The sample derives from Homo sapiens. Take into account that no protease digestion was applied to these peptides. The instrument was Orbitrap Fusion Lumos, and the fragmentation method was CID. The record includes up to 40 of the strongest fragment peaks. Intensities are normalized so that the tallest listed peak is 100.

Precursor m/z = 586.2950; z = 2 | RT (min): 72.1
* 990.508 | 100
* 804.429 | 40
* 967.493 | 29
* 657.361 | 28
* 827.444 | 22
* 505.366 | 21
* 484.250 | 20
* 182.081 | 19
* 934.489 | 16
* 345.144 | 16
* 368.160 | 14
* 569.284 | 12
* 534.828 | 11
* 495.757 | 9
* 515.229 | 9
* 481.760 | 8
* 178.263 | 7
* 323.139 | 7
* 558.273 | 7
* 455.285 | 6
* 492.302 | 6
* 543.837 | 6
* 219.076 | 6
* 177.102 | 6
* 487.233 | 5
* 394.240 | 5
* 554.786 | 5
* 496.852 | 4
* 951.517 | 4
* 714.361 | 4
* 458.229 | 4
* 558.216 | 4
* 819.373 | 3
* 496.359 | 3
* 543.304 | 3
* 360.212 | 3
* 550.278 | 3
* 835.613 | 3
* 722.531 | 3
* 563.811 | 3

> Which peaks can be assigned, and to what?
182.081: y1, 345.144: y2, 458.229: y3, 657.361: y5, 804.429: y6, 967.493: y7, 484.250: y7^2, 368.160: b3, 515.229: b4, 714.361: b6, 827.444: b7, 990.508: b8, 495.757: b8^2, 177.102: a2, 487.233: a4

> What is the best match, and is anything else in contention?
1. GFYFAKLYY (99%)